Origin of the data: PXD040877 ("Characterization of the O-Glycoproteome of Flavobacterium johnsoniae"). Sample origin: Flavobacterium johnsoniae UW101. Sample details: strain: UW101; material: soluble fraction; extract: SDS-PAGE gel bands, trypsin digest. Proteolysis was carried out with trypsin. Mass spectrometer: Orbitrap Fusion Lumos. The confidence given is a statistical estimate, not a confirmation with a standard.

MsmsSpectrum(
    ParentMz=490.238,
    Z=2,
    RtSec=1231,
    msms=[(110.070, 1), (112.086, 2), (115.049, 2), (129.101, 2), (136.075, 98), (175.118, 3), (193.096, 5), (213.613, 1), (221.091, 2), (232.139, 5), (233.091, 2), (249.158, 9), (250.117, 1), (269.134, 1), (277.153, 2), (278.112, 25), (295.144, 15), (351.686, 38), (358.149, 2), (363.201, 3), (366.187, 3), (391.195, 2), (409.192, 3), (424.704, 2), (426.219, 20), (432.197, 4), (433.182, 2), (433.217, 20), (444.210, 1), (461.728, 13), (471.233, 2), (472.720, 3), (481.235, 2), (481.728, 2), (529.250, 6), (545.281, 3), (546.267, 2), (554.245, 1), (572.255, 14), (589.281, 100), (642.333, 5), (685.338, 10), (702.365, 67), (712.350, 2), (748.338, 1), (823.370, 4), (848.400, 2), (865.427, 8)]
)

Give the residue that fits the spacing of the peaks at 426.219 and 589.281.
gap=163.062; residue=tyrosine (Y); residue mass=163.063

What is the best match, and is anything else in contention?
GGYLYH[+57.0215]GR
Estimated probability: 90%
Next best: none found

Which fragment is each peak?
imm H (110.07) | imm R-NH3 (112.09) | b2 (115.05) | imm Y (136.08) | y1 (175.12) | int. GY-CO (193.10) | int. GY (221.09) | y2 (232.14) | int. YL-CO (249.16) | a3 (250.12) | int. YL (277.15) | b3 (278.11) | y4 2+ (295.14) | y5 2+ (351.69) | int. YH[+57.0215] (358.15) | a4 (363.20) | b4 (391.20) | y3-NH3 (409.19) | y6-NH3 2+ (424.70) | y3 (426.22) | y6 2+ (433.22) | y7 2+ (461.73) | int. LYH[+57.0215] (471.23) | prec-H2O 2+ (481.24) | prec-NH3 2+ (481.73) | y4-NH3 (572.26) | y4 (589.28) | y5-NH3 (685.34) | y5 (702.37) | b6 (748.34) | y6-NH3 (848.40) | y6 (865.43)

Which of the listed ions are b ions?
b2, b3, b4 and b6.

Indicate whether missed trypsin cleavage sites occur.
Missed sites: 0.

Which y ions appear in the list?
y1, y2, y3, y4, y5, y6 and y7.

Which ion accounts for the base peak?
m/z 589.281 = y4; the last 4 residues (YHGR), charge 1+.